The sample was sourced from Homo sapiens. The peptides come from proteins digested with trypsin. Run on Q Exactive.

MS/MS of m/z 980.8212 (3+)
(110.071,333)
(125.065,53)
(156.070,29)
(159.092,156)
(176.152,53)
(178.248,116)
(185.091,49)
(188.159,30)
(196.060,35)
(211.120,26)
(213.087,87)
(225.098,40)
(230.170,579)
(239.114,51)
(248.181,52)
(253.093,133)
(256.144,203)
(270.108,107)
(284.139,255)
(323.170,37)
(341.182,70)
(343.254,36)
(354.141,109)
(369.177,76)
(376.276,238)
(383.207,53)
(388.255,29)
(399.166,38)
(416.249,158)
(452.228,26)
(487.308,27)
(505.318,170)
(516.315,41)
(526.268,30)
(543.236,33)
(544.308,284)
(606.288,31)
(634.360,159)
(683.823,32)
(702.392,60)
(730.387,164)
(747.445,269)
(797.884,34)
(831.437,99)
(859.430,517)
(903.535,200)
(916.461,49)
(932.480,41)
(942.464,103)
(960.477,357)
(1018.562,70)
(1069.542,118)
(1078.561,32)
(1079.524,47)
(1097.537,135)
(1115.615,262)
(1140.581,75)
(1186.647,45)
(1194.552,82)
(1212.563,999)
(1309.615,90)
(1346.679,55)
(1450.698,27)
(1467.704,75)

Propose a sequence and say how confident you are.
(+229.16)-WQWETHDPWVC(+57.02)APDGVLEEK(+229.16)
Conf.: very strong, 99%
Could also be: none close

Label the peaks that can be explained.
110.071: imm. H; 159.092: imm. W; 185.091: internal DP-CO; 211.120: internal TH-CO; 213.087: internal DP; 225.098: internal HD-CO; 230.170: whole tag; 239.114: internal TH; 253.093: internal HD; 256.144: internal PW-CO; 270.108: internal PDG; 284.139: internal PW; 354.141: internal THD; 369.177: internal PDGV; 376.276: y1; 383.207: internal PWV; 388.255: a1; 399.166: internal DPW; 416.249: b1; 487.308: y2-H2O; 505.318: y2; 516.315: a2; 543.236: internal PWVC(+57.02); 544.308: b2; 634.360: y3; 702.392: a3; 730.387: b3; 747.445: y4; 797.884: b10++; 831.437: a4; 859.430: b4; 903.535: y6; 932.480: a5; 942.464: b5-H2O; 960.477: b5; 1018.562: y7; 1069.542: a6; 1079.524: b6-H2O; 1097.537: b6; 1115.615: y8; 1186.647: y9; 1194.552: b7-H2O; 1212.563: b7; 1309.615: b8; 1346.679: y10

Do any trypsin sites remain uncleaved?
It has none.

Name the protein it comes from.
N-sulphoglucosamine sulphohydrolase (SGSH, P51688), residues 471 to 490.

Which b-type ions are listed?
b1, b2, b3, b4, b5, b6, b7, b8 and b10.

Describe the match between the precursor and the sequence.
Theoretical m/z 980.8179; mass error +3.4 ppm.